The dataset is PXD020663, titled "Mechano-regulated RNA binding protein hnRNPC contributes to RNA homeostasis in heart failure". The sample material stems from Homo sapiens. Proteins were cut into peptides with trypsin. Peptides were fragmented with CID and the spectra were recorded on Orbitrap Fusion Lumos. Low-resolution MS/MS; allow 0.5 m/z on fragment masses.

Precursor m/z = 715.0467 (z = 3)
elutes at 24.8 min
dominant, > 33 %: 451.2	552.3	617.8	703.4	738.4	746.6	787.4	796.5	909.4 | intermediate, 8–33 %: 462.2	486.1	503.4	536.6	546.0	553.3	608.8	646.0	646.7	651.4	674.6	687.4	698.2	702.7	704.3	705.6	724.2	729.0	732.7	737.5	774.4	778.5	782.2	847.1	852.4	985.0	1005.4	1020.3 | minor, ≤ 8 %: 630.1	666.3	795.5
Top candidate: no peptide assigned
Observed mass: 2142.118 Da